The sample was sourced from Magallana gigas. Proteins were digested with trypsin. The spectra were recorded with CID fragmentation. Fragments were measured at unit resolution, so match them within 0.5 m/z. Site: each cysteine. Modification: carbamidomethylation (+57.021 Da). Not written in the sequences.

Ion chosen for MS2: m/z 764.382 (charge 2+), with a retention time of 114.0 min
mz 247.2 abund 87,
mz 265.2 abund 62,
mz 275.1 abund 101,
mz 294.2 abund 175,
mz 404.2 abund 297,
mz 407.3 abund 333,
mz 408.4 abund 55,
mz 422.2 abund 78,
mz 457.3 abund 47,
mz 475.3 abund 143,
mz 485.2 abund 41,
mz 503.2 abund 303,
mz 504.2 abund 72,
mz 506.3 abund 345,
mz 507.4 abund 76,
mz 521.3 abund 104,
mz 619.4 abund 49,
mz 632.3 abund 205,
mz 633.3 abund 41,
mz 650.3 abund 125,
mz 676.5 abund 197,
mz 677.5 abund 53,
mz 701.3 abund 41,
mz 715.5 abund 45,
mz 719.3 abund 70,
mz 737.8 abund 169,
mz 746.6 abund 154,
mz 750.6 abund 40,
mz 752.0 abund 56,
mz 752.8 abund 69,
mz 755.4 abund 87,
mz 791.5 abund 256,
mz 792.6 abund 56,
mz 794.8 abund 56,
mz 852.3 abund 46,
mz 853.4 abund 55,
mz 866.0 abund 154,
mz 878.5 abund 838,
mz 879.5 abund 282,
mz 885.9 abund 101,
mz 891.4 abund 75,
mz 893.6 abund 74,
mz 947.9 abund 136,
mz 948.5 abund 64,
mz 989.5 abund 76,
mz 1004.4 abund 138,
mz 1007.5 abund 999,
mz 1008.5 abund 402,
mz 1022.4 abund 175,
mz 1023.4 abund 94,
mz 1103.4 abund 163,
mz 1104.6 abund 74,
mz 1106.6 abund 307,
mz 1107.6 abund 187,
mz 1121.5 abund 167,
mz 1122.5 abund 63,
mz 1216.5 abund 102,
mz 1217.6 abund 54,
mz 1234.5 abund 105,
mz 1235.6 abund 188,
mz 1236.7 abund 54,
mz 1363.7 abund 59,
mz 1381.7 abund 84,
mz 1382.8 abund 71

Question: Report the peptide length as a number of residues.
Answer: 13 residues in total.

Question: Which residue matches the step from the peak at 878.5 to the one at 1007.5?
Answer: It works out to 129.0, which fits glutamate (E) (residue mass 129.0).

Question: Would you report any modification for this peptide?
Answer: None.

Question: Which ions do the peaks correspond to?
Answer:
y2 +FK	294.2
y3 +L	407.3
y4 +V	506.3
y5 +I	619.4
y6 +G	676.5
y7 +D	791.5
y8 +S	878.5
y9 +E	1007.5
y10 +V	1106.6
y11 +E	1235.6
b3 +EYE	422.2
b4 +V	521.3
b5 +E	650.3
b7 +SD	852.3
b9 +GI	1022.4
b10 +V	1121.5
b11 +L	1234.5
b12 +F	1381.7
y9-H2O	989.5
b2-H2O	275.1
b3-H2O	404.2
b4-H2O	503.2
b5-H2O	632.3
b6-H2O	719.3
b8-H2O	891.4
b9-H2O	1004.4
b10-H2O	1103.4
b11-H2O	1216.5
b12-H2O	1363.7
a2	265.2
parent-H2O++	755.4
y3 iso1	408.4
b4-H2O iso1	504.2
y4 iso1	507.4
b5-H2O iso1	633.3
y6 iso1	677.5
y7 iso1	792.6
y8 iso1	879.5
y9 iso1	1008.5
b9 iso1	1023.4
b10-H2O iso1	1104.6
y10 iso1	1107.6
b10 iso1	1122.5
y11 iso1	1236.7
b12 iso1	1382.8

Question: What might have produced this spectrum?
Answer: EYEVESDGIVLFK 99%